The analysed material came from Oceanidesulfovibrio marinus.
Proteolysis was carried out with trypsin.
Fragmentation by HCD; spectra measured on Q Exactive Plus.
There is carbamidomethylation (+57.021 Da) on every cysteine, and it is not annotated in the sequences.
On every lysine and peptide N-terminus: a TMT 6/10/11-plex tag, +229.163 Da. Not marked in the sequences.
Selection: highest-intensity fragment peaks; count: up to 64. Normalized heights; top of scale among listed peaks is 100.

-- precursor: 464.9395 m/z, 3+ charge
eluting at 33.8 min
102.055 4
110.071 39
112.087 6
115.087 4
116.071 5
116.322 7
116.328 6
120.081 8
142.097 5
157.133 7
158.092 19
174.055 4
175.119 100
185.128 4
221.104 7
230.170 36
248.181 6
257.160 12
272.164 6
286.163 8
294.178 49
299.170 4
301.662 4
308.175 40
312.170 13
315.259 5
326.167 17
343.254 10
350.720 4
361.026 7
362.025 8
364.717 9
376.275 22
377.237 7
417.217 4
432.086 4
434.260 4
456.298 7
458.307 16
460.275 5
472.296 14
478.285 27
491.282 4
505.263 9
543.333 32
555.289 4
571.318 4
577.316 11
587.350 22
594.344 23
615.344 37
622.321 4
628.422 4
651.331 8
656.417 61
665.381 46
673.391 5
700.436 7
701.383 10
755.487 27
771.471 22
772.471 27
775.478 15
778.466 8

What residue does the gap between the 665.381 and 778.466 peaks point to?
Here the gap is 113.085, a match for leucine or isoleucine (L/I) with its residue mass of 113.084.

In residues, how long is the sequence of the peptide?
Residue count: 7.

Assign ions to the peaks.
mz,ion
376.275,y1+ +K
594.344,y2+ +W[+31.9898]
665.381,y3+ +A
778.466,y4+ +L
377.237,b1+ +F
478.285,b2+ +T
615.344,b3+ +H
308.175,b3++
364.717,b4++ +L
577.316,y2-NH3+
460.275,b2-H2O+
299.170,b3-H2O++
587.350,a3+
110.071,H immonium
120.081,F immonium
230.170,cleaved tag

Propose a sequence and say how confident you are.
1. FTHLAW[+31.9898]K (90%)

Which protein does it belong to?
Alkyl hydroperoxide reductase C (DQK91_12665, A0A6P1ZEE0), residues 99 to 105.

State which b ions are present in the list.
b1, b2, b3 and b4.

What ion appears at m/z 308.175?
m/z 308.175 represents b3++, namely the first 3 residues (FTH), charge 2+.

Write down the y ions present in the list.
y1, y2, y3 and y4.